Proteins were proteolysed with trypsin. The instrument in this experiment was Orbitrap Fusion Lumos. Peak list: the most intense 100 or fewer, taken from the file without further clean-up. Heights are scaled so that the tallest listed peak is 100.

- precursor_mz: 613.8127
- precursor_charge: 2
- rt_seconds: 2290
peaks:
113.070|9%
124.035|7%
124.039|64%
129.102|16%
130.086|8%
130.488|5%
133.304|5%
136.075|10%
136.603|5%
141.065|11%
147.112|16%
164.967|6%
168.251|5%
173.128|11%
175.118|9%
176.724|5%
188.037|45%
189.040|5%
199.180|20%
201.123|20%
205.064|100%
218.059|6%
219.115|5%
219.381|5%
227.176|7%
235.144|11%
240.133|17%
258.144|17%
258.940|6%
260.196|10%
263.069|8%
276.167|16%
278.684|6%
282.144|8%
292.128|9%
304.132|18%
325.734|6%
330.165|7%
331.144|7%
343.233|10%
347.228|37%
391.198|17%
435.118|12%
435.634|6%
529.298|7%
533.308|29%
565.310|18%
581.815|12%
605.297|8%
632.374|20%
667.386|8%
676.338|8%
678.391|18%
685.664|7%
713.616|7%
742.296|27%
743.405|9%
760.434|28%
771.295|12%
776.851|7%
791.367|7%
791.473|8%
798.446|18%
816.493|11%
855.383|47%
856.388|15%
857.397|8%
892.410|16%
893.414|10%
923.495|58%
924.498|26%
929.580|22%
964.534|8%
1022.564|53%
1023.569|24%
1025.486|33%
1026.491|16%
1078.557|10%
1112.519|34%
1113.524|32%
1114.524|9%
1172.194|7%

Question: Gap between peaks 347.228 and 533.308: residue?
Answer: The gap comes to 186.080. The residue that fits is tryptophan (W), residue mass 186.079.

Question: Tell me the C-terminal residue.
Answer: K (lysine).

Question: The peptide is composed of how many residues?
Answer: Length: 10 residues.

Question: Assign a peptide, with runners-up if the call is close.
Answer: GM[Oxidation]VYQVWSLK
Estimated confidence: very high

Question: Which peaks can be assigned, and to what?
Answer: y1-18 = 129.102 | y1-17 = 130.086 | immonium Y = 136.075 | b2-64 = 141.065 | y1 = 147.112 | b2 = 205.064 | b3-64 = 240.133 | y2 = 260.196 | b3 = 304.132 | y3 = 347.228 | int. VYQ = 391.198 | y4 = 533.308 | precursor-64^2 = 581.815 | precursor-17^2 = 605.297 | y5 = 632.374 | y6-17 = 743.405 | y6 = 760.434 | y7 = 923.495 | y7 iso1 = 924.498 | y8 = 1022.564 | y8 iso1 = 1023.569

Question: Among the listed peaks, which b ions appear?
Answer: b2 and b3.

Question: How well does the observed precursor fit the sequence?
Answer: We calculate m/z 613.8155, so the error is -4.6 ppm.

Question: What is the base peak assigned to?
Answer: The ion b2 gives the peak at m/z 205.064; it corresponds to the first 2 residues (GM), charge 1+.